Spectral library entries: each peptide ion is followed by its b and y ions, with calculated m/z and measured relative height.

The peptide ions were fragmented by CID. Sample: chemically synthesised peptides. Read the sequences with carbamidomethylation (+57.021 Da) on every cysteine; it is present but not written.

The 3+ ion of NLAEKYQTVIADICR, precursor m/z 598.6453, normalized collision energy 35
m/z 175.119 intensité 2 "y1"
m/z 228.134 intensité 2 "b2"
m/z 282.134 intensité 1 "y4++"
m/z 299.171 intensité 2 "b3"
m/z 317.652 intensité 1 "y5++"
m/z 335.150 intensité 8 "y2"
m/z 360.190 intensité 2 "b6++"
m/z 374.195 intensité 21 "y6++"
m/z 423.729 intensité 13 "y7++"
m/z 424.219 intensité 12 "b7++"
m/z 428.214 intensité 4 "b4"
m/z 448.234 intensité 15 "y3"
m/z 474.253 intensité 4 "y8++"
m/z 474.743 intensité 15 "b8++"
m/z 524.277 intensité 71 "b9++"
m/z 538.282 intensité 9 "y9++"
m/z 556.309 intensité 14 "b5"
m/z 563.261 intensité 72 "y4"
m/z 580.819 intensité 92 "b10++"
m/z 616.338 intensité 15 "b11++"
m/z 619.814 intensité 4 "y10++"
m/z 634.298 intensité 89 "y5"
m/z 673.851 intensité 13 "b12++"
m/z 683.861 intensité 11 "y11++"
m/z 719.372 intensité 22 "b6"
m/z 730.393 intensité 17 "b13++"
m/z 747.382 intensité 100 "y6"
m/z 748.382 intensité 34 "y12++"
m/z 783.901 intensité 14 "y13++"
m/z 810.409 intensité 9 "b14++"
m/z 840.443 intensité 12 "y14++"
m/z 846.450 intensité 15 "y7"
m/z 847.431 intensité 21 "b7"
m/z 947.498 intensité 7 "y8"
m/z 948.479 intensité 10 "b8"
m/z 1047.547 intensité 18 "b9"

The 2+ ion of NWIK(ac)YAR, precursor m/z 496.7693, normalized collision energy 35
m/z 175.119 intensité 5 "y1"
m/z 246.156 intensité 5 "y2"
m/z 301.130 intensité 39 "b2"
m/z 346.708 intensité 4 "y5++"
m/z 409.219 intensité 20 "y3"
m/z 409.713 intensité 3 "b6++"
m/z 414.214 intensité 35 "b3"
m/z 439.748 intensité 10 "y6++"
m/z 579.325 intensité 57 "y4"
m/z 584.319 intensité 10 "b4"
m/z 692.409 intensité 100 "y5"
m/z 747.382 intensité 5 "b5"
m/z 818.420 intensité 5 "b6"

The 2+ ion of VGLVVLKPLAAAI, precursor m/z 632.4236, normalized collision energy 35
m/z 203.139 intensité 10 "y2"
m/z 270.181 intensité 10 "b3"
m/z 274.176 intensité 2 "y3"
m/z 342.226 intensité 2 "y7++"
m/z 345.213 intensité 2 "y4"
m/z 369.250 intensité 19 "b4"
m/z 448.302 intensité 1 "y9++"
m/z 458.297 intensité 3 "y5"
m/z 460.321 intensité 4 "b9++"
m/z 468.318 intensité 27 "b5"
m/z 495.839 intensité 4 "b10++"
m/z 497.837 intensité 11 "y10++"
m/z 531.358 intensité 41 "b11++"
m/z 554.379 intensité 28 "y11++"
m/z 555.350 intensité 33 "y6"
m/z 566.876 intensité 82 "b12++"
m/z 581.402 intensité 100 "b6"
m/z 582.889 intensité 40 "y12++"
m/z 683.445 intensité 38 "y7"
m/z 709.497 intensité 20 "b7"
m/z 796.529 intensité 34 "y8"
m/z 806.550 intensité 3 "b8"
m/z 895.598 intensité 35 "y9"
m/z 919.634 intensité 7 "b9"
m/z 990.671 intensité 15 "b10"
m/z 994.666 intensité 9 "y10"
m/z 1061.708 intensité 56 "b11"
m/z 1132.745 intensité 11 "b12"
m/z 1164.771 intensité 1 "y12"

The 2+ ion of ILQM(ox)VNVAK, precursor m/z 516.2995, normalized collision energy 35
m/z 218.150 intensité 9 "y2"
m/z 227.175 intensité 21 "b2"
m/z 317.218 intensité 6 "y3"
m/z 355.234 intensité 9 "b3"
m/z 403.215 intensité 100 "y7++"
m/z 431.261 intensité 17 "y4"
m/z 459.758 intensité 30 "y8++"
m/z 502.269 intensité 7 "b4"
m/z 530.330 intensité 14 "y5"
m/z 601.338 intensité 9 "b5"
m/z 677.365 intensité 36 "y6"
m/z 715.381 intensité 4 "b6"
m/z 805.424 intensité 94 "y7"
m/z 814.449 intensité 13 "b7"
m/z 885.486 intensité 8 "b8"
m/z 918.508 intensité 6 "y8"

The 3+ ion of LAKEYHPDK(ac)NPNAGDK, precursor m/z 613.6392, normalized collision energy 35
m/z 185.128 intensité 1 "b2"
m/z 262.140 intensité 1 "y2"
m/z 301.151 intensité 8 "y6++"
m/z 313.223 intensité 3 "b3"
m/z 319.161 intensité 3 "y3"
m/z 358.172 intensité 6 "y7++"
m/z 371.698 intensité 4 "b6++"
m/z 390.198 intensité 5 "y4"
m/z 442.266 intensité 13 "b4"
m/z 443.225 intensité 4 "y8++"
m/z 477.738 intensité 12 "b8++"
m/z 500.738 intensité 2 "y9++"
m/z 504.241 intensité 2 "y5"
m/z 549.265 intensité 100 "y10++"
m/z 562.790 intensité 8 "b9++"
m/z 601.294 intensité 39 "y6"
m/z 605.329 intensité 20 "b5"
m/z 617.794 intensité 2 "y11++"
m/z 619.812 intensité 1 "b10++"
m/z 668.338 intensité 3 "b11++"
m/z 699.326 intensité 32 "y12++"
m/z 715.337 intensité 11 "y7"
m/z 725.360 intensité 7 "b12++"
m/z 742.388 intensité 66 "b6"
m/z 760.878 intensité 7 "b13++"
m/z 763.847 intensité 48 "y13++"
m/z 789.389 intensité 4 "b14++"
m/z 827.895 intensité 89 "y14++"
m/z 839.441 intensité 2 "b7"
m/z 846.902 intensité 20 "b15++"
m/z 863.413 intensité 38 "y15++"
m/z 885.442 intensité 13 "y8"
m/z 954.468 intensité 1 "b8"
m/z 1000.469 intensité 5 "y9"
m/z 1097.522 intensité 21 "y10"
m/z 1238.616 intensité 1 "b10"